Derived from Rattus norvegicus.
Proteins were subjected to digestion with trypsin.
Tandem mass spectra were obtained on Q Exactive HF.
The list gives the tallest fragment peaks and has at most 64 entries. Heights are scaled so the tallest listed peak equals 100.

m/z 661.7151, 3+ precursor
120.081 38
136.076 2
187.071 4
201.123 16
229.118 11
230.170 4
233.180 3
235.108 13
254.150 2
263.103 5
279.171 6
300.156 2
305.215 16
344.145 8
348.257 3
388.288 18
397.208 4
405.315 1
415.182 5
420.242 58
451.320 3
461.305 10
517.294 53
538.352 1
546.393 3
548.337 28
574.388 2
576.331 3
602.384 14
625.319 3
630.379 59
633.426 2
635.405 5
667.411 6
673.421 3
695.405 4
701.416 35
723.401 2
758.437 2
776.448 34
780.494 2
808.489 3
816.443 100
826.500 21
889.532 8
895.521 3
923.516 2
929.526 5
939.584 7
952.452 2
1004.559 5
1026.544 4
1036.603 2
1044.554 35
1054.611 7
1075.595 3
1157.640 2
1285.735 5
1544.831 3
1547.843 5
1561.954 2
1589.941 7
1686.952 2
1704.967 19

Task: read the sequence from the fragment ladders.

The precursor has m/z 661.7151 and charge 3+, which gives a neutral mass of 1982.123 Da.

Stepping through the y ions from the C-terminus, beginning from water plus a proton (19.018):
y2 279.171: +260.153 = a gap that could be F + L/I
y4 826.500: +547.329 = a gap that could be D + K(+304.21)
y5 939.584: +113.084 = L/I
y6 1054.611: +115.027 = perhaps D
Subtracting the last y ion from MH+: 928.52 = a gap that this step does not resolve

Reading from the N-terminal end, the b series starts at a proton (1.007):
b1 420.242: +419.235 = D with the terminal +304.21
b2 517.294: +97.052 = P
b3 630.379: +113.085 = L/I
b4 701.416: +71.037 = A
b5 816.443: +115.027 = D
b6 929.526: +113.083 = L/I
b7 1044.554: +115.028 = perhaps D
b8 1157.640: +113.086 = L/I
b9 1589.941: +432.301 = K(+304.21)
b10 1704.967: +115.026 = D
What is left from the last b ion to MH+ less water: 260.15 = a gap that could be F + L/I

That gives [TMTpro]-DPLADL[gap 115.028]LK[TMTpro]D[gap 260.153]; these steps do not settle the rest. Any L could be I.

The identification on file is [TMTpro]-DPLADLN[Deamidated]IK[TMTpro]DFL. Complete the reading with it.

115.028 Da is N[Deamidated], whose residues add up to 115.027.
260.153 Da is FL, whose residues add up to 260.152.
Peptide mass: 1982.122 Da (calculated).

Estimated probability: 99%
What each peak is:
- b5, 816.443
- b3, 630.379
- b1, 420.242
- b2, 517.294
- immonium F, 120.081
- b7, 1044.554
- b4, 701.416
- N[Deamidated]IK[TMTpro]D internal, 776.448
- K[TMTpro]D internal, 548.337
- y4, 826.500
- b10, 1704.967
- DL-CO internal, 201.123
- tag ion, 305.215
- a3, 602.384
- DF-CO internal, 235.108
- DL internal, 229.118
- DLN[Deamidated] internal, 344.145
- y6, 1054.611
- b9, 1589.941
- y5, 939.584
- y2, 279.171
- ADLN[Deamidated] internal, 415.182
- DF internal, 263.103
- b6, 929.526
- K[TMTpro]DF internal, 695.405
- PLAD internal, 397.208
- AD internal, 187.071
- b7-H2O, 1026.544
- y4-H2O, 808.489
- IK[TMTpro] internal, 546.393
- a4, 673.421
- PLADLN[Deamidated] internal, 625.319
- LAD internal, 300.156
- b10-H2O, 1686.952
- a9, 1561.954
- b8, 1157.640
- y6-H2O, 1036.603